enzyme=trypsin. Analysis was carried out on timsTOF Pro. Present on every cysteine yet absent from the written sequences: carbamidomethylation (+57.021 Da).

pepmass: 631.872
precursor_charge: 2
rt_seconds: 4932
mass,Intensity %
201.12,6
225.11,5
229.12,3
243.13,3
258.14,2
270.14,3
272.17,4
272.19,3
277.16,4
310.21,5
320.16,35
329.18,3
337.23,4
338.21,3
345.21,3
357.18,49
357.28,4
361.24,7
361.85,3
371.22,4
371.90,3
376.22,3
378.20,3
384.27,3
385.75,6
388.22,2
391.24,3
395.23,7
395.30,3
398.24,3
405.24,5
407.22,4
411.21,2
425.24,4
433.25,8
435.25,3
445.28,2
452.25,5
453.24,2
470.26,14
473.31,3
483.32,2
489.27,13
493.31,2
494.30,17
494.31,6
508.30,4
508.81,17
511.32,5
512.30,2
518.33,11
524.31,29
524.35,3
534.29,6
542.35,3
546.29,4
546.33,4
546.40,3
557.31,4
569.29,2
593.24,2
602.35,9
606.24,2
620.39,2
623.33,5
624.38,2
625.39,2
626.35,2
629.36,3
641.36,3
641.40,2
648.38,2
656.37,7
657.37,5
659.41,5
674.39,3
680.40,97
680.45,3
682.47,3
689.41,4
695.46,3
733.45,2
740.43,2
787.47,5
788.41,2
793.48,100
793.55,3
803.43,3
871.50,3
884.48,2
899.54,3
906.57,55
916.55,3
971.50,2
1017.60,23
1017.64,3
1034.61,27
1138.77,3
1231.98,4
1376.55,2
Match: DIQILGVYLTK (prob. 0.99)
Monoisotopic mass: 1261.7282 Da; Explained intensity: 61%; Backbone bonds with an ion: 6 of 10; Precursor neutral mass: 1261.729 Da
Peaks accounted for: 361.24 is y3, 524.31 is y4, 680.40 is y6, 793.48 is y7, 906.57 is y8, 1034.61 is y9, 229.12 is b2, 357.18 is b3, 470.26 is b4, 1017.60 is y9-NH3, 508.81 is y9-H2O++, 452.25 is b4-H2O, 453.24 is b4-NH3, 623.33 is b6-NH3, 884.48 is b8-H2O, 329.18 is a3, 277.16 is int YL, 320.16 is int GVY, 378.20 is int YLT